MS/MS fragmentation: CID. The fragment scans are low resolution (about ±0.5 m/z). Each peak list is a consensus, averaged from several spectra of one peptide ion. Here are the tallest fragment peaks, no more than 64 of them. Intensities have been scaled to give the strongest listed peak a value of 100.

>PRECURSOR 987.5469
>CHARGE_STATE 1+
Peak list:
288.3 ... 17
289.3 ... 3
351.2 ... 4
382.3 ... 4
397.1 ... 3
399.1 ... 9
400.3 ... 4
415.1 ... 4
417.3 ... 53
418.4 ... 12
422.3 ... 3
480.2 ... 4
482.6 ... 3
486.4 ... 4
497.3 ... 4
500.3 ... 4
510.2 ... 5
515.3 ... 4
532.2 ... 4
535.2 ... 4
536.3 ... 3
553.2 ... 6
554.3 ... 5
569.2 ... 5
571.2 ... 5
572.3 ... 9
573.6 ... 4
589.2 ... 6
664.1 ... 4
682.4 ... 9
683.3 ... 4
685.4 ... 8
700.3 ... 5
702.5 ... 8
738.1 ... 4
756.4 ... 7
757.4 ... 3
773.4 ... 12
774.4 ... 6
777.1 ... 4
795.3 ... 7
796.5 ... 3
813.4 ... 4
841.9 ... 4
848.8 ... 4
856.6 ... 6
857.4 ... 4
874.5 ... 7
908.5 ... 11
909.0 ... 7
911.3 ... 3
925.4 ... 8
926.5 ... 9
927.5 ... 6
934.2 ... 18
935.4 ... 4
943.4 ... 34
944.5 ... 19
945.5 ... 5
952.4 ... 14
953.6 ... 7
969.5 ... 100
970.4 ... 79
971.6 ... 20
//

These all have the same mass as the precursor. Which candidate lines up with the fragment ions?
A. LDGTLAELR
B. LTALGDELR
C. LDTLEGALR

Best fit: B
Looking at matched b and y ions, we get 8 for A, 11 for B and 5 for C.

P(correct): 99%
Ions assigned: 288.3 y2 | 399.1 b4 or y3-H2O | 417.3 y3 | 418.4 y3 isotope | 572.3 y5-NH3 | 682.4 b7-H2O | 683.3 b7-H2O isotope | 702.5 y6 | 773.4 y7 | 774.4 y7 isotope | 969.5 p-H2O